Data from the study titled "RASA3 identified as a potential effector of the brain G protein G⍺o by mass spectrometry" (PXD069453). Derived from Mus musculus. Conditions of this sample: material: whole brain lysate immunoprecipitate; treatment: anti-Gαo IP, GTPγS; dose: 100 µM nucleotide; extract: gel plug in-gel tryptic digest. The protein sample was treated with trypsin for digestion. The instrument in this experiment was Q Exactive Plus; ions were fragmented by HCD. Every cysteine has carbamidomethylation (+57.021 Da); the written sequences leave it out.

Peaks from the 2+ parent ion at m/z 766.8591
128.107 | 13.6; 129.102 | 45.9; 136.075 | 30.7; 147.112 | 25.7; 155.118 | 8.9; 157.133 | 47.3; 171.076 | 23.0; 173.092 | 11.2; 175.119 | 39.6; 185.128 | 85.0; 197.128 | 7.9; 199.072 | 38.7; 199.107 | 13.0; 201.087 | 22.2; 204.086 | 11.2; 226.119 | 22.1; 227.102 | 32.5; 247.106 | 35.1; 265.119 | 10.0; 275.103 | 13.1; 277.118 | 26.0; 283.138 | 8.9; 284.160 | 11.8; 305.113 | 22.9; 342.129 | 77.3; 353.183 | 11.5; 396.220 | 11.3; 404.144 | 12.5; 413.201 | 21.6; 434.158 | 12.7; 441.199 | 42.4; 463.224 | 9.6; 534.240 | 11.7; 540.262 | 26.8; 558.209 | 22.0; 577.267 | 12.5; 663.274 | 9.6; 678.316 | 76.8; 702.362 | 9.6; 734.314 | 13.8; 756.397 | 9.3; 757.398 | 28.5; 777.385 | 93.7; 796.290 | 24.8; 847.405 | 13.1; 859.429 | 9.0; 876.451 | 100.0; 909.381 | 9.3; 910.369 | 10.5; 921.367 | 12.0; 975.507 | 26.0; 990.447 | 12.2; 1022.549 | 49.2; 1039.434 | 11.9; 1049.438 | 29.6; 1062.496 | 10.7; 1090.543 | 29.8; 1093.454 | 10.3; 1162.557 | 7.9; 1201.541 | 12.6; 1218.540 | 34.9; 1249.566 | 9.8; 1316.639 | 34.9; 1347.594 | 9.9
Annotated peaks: 175.119 is y1 +R, 463.224 is y4 +SSN, 577.267 is y5 +N, 678.316 is y6 +T, 777.385 is y7 +V, 876.451 is y8 +V, 1090.543 is y10 +DV, 1316.639 is y12 +PE, 558.209 is b5, 859.429 is y8-NH3, 199.072 is b2-H2O, 342.129 is internal-PED, 441.199 is internal-PEDV, 540.262 is internal-PEDVV
Best hit: [+42.0106]-SSPEDVVVTNSSNR - 90%
Mods: acetylation on the N-terminus | Formula: C61H101N19O27 | Calculated monoisotopic mass: 1531.7114 Da | Mass error: -5.1 ppm | Intensity explained: 39% | Organism: Mus musculus | Neutral mass: 1531.704 Da